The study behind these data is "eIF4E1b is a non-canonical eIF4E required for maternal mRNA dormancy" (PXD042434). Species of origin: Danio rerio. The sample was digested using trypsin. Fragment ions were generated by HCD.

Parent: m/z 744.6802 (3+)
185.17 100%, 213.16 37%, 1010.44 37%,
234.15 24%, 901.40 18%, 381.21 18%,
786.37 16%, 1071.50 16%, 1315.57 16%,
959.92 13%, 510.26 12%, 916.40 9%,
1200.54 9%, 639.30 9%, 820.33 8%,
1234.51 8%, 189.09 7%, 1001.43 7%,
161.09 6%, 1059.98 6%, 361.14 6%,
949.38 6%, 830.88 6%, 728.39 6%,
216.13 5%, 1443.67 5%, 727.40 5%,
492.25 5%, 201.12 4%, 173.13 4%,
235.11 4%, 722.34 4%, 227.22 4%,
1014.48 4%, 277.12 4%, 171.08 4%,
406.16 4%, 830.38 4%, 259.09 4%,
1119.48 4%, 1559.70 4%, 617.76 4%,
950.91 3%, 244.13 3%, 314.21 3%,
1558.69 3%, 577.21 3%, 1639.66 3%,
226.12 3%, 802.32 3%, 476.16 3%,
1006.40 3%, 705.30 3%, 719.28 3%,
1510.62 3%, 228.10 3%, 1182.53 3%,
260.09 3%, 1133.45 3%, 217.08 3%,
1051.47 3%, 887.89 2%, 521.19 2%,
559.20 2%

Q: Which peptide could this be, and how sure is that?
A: IVTSGDTDKDEGLDFEEFSK, confident

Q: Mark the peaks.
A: 161.09 [internal-TS-28], 171.08 [internal-TS-18], 173.13 [internal-VT-28], 185.17 [a(2)], 189.09 [internal-TS], 201.12 [internal-VT], 213.16 [b(2)], 216.13 [y(2)-18], 217.08 [internal-DT], 234.15 [y(2)], 235.11 [internal-FS], 244.13 [internal-DK], 259.09 [internal-EE], 260.09 [internal-SGD], 277.12 [internal-FE], 314.21 [b(3)], 361.14 [internal-TSGD], 381.21 [y(3)], 406.16 [internal-FEE], 492.25 [y(4)-18], 510.26 [y(4)], 521.19 [internal-DFEE], 639.30 [y(5)], 722.34 [y(12)^2+], 786.37 [y(6)], 830.38 [y(14)^2+], 830.88 [y(14)^2+ iso1], 887.89 [y(15)^2+], 901.40 [y(7)], 916.40 [y(16)^2+], 950.91 [y(17)-18^2+], 959.92 [y(17)^2+], 1001.43 [y(18)-18^2+], 1010.44 [y(18)^2+], 1014.48 [y(8)], 1059.98 [y(19)^2+], 1071.50 [y(9)], 1182.53 [y(10)-18], 1200.54 [y(10)], 1315.57 [y(11)], 1443.67 [y(12)], 1558.69 [y(13)], 1559.70 [y(13) iso1]

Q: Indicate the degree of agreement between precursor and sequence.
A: Compared with the calculated m/z (744.6779), the error amounts to +3.1 ppm.